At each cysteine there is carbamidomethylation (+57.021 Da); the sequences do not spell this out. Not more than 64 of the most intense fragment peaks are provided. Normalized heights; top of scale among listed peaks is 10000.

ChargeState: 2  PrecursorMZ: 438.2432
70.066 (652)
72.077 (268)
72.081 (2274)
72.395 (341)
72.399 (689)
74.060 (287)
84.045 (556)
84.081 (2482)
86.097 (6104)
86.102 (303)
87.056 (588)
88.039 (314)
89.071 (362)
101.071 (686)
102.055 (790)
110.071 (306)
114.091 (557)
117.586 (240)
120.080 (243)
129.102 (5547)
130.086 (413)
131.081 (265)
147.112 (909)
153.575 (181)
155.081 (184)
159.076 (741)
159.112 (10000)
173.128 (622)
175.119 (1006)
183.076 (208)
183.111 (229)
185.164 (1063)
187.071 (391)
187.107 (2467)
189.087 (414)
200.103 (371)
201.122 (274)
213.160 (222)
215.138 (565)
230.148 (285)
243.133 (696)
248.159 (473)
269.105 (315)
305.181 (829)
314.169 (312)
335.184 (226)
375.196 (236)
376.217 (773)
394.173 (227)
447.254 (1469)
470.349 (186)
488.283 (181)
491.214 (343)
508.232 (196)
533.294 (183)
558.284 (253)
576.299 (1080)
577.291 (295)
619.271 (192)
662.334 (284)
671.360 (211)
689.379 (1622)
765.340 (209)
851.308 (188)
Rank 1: SVLEAAGTK, 99%
Modified residues: none; Formula: C37H66N10O14; Theoretical neutral mass: 874.4760 Da; Error: -4.7 ppm; Explained intensity: 77%; Cleavages seen: 7 of 8; Protein match: UDP-glucose/GDP-mannose dehydrogenase family protein (NITMOv2_3370, A0A0K2GGL3); Position in protein: 237-245; Taxon: Nitrospira moscoviensis; Neutral mass: 874.472 Da
Fragment ions: V immonium (72.081) | T immonium (74.060) | E-H2O immonium (84.045) | K-NH3 immonium (84.081) | L/I immonium (86.097) | E immonium (102.055) | y1-H2O (129.102) | y1-NH3 (130.086) | internal GT-CO (131.081) | y1 (147.112) | internal GT (159.076) | a2 (159.112) | internal VL-CO (185.164) | b2 (187.107) | internal AAG (200.103) | internal VL (213.160) | internal LE-CO (215.138) | y2-H2O (230.148) | internal LE (243.133) | y2 (248.159) | y3 (305.181) | internal LEA (314.169) | y4 (376.217) | y5 (447.254) | y6-H2O (558.284) | y6 (576.299) | y7 (689.379)

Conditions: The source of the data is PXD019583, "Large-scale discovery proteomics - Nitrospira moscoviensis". The material is from Nitrospira moscoviensis. Experimental condition: run type: fraction series; strain: M-1; genome: NZ_CP011801.1; material: cells; medium: NOB mineral salts medium with nitrite; setting: membrane bioreactor, steady state; extract: soluble protein fraction, high pH reversed-phase fractionated; fraction: high pH fraction 8. Digestion of the proteins employed trypsin. Analysis was carried out on Q Exactive.